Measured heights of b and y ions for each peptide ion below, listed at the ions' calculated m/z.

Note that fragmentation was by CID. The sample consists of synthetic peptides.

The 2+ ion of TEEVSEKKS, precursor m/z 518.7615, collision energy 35
231.098 100 b2
234.145 22 y2
339.195 6 y6++
360.140 64 b3
362.240 56 y3
402.193 33 b7++
403.716 42 y7++
459.209 53 b4
466.240 78 b8++
468.238 11 y8++
491.282 39 y4
578.314 78 y5
675.283 19 b6
677.383 56 y6
803.378 11 b7
806.425 89 y7
931.473 6 b8

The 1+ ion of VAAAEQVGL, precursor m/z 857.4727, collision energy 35
313.187 1 b4
416.250 4 y4
442.230 3 b5
545.293 2 y5
570.288 23 b6
616.330 3 y6
669.357 100 b7
687.367 7 y7
726.378 30 b8
758.404 1 y8

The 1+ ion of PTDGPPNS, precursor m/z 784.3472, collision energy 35
314.135 1 b3
317.146 7 y3
414.198 100 y4
468.209 9 b5
471.220 31 y5
565.262 4 b6
586.247 28 y6
679.305 45 b7
687.294 10 y7

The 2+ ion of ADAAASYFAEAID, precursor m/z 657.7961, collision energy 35
247.129 8 y2
258.108 5 b3
318.166 14 y3
329.146 8 b4
400.183 24 b5
447.209 16 y4
487.215 24 b6
518.246 30 y5
650.278 19 b7
665.314 16 y6
797.346 24 b8
828.377 41 y7
868.384 16 b9
915.409 35 y8
986.447 14 y9
997.426 43 b10
1057.484 3 y10
1068.463 100 b11
1181.547 24 b12

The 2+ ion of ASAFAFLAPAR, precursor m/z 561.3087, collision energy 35
230.114 2 b3
343.209 2 y3
373.221 3 y7++
377.182 10 b4
414.246 100 y4
446.756 3 y8++
448.219 27 b5
482.274 4 y9++
525.790 2 y10++
527.330 25 y5
595.287 13 b6
674.398 49 y6
708.372 45 b7
745.436 26 y7
892.504 6 y8

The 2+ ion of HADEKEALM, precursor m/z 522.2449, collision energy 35
150.058 3 y1
209.103 19 b2
263.142 11 y2
291.138 3 b5++
324.130 9 b3
334.180 2 y3
355.659 8 b6++
391.177 19 b7++
447.719 100 b8++
453.173 12 b4
453.715 5 y8++
463.222 3 y4
581.268 11 b5
591.317 3 y5
710.310 6 b6
720.360 8 y6
781.348 16 b7
835.387 27 y7
894.432 6 b8
906.424 14 y8

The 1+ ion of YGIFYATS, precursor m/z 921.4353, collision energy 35
334.176 3 b3
441.198 8 y4
481.245 15 b4
588.266 10 y5
644.308 40 b5
701.350 3 y6
715.345 100 b6
758.372 1 y7
816.393 64 b7

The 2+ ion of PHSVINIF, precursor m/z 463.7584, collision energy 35
166.086 59 y1
235.119 7 b2
279.170 14 y2
322.151 1 b3
324.677 11 b6++
381.219 85 b7++
393.213 15 y3
421.219 6 b4
506.297 6 y4
534.303 29 b5
648.346 66 b6
761.430 100 b7

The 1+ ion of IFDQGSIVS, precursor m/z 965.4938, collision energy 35
504.245 3 b4
561.267 2 b5
590.314 3 y6
648.299 9 b6
705.341 4 y7
761.383 51 b7
860.451 100 b8